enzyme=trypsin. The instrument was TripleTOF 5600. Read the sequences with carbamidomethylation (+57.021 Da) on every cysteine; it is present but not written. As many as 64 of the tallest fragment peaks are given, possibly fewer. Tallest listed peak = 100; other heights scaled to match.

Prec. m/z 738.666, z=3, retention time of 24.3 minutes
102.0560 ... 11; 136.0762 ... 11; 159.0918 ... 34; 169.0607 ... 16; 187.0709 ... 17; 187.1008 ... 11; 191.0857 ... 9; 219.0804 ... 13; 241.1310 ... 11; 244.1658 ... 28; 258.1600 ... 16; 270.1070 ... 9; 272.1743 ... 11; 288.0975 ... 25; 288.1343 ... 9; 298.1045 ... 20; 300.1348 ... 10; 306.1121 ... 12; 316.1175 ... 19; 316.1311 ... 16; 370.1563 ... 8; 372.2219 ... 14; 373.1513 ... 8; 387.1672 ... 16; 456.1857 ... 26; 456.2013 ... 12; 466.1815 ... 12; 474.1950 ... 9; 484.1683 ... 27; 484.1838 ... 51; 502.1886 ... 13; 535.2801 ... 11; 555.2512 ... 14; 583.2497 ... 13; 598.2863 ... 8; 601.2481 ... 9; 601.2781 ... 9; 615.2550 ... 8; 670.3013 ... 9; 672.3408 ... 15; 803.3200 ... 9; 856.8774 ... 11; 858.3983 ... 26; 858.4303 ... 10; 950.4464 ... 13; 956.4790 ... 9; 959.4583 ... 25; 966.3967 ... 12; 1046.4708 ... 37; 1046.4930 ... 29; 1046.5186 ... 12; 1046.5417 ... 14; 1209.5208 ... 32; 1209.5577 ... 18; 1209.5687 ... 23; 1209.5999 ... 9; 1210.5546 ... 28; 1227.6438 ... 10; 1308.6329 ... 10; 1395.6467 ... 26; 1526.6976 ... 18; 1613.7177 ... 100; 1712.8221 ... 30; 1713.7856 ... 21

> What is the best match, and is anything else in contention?
EGEWVSMSVYSTGEHYGAPK (99%)

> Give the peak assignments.
- a_1, 102.06
- imm(Y), 136.08
- imm(W), 159.09
- b_2-H2O, 169.06
- b_2, 187.07
- int. SM-CO, 191.09
- int. SM, 219.08
- y_2, 244.17
- int. EW-CO, 288.13
- b_3-H2O, 298.10
- int. SMS, 306.11
- b_3, 316.12
- int. EW, 316.13
- y_4, 372.22
- int. GEW, 373.15
- a_4, 474.20
- b_4-H2O, 484.18
- b_4, 502.19
- y_5, 535.28
- b_5-H2O, 583.25
- y_6, 672.34
- y_8, 858.40
- y_9, 959.46
- y_10, 1046.49
- y_11, 1209.56
- y_12, 1308.63
- y_13, 1395.65
- y_14, 1526.70
- y_15, 1613.72
- y_16, 1712.82

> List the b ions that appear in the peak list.
b2, b3 and b4.